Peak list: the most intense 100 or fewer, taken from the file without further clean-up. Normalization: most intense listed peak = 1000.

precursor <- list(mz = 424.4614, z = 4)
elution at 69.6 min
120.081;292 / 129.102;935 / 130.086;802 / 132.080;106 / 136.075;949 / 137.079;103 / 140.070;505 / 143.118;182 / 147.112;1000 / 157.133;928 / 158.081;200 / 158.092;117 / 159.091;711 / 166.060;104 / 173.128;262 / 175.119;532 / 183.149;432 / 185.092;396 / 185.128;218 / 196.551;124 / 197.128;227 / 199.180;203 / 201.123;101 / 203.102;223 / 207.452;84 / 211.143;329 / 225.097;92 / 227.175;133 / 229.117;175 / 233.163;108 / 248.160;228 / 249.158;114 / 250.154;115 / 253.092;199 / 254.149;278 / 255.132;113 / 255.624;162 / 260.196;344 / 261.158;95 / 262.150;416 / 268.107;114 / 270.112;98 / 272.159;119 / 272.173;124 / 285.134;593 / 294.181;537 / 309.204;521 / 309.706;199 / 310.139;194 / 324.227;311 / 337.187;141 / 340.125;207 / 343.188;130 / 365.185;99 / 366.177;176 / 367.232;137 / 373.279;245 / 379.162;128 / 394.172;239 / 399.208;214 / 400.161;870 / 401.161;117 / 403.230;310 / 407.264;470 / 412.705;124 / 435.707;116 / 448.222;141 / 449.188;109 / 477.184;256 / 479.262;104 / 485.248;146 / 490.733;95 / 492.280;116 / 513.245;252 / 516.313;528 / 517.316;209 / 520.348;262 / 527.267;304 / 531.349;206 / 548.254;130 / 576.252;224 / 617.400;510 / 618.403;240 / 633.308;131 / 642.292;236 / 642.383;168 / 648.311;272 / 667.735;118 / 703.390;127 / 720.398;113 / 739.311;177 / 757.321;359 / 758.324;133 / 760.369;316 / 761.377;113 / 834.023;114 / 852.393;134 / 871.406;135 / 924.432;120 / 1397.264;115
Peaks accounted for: immonium F at 120.08, y1-NH3 at 158.09, y1 at 175.12, y4-H2O 2+ at 255.13, y4-NH3 2+ at 255.62, y2 at 262.15, b2 at 285.13, internal-HDL at 366.18, y6 2+ at 379.16, y3 at 399.21, b3 at 400.16, b3 iso1 at 401.16, y7 2+ at 435.71, internal-HDLL at 479.26, a4 at 485.25, y8-H2O 2+ at 490.73, b4 at 513.25, y4 at 527.27, y5 at 642.29, y6-H2O at 739.31, y6 at 757.32, y6 iso1 at 758.32, y7-H2O at 852.39
Best hit: FHDLLAQLDDQHSR
How sure: 99%
Modifications: none
Elemental formula: C73H111N23O24
Precursor error: -0.4 ppm
Bonds covered: 10 of 13
From protein: Signal transducer and activator of transcription (STAT1, A0A671XHP9)
Organism: Sparus aurata
Measured neutral mass: 1693.816 Da
Residues the ladder does not order: F1-H2, L5-Q7

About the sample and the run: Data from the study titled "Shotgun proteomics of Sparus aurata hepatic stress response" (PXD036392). Derived from Sparus aurata. Experimental condition: material: liver; trial: overcrowding; time: 54 days. Digestion of the proteins employed trypsin. Spectrometer: Q Exactive.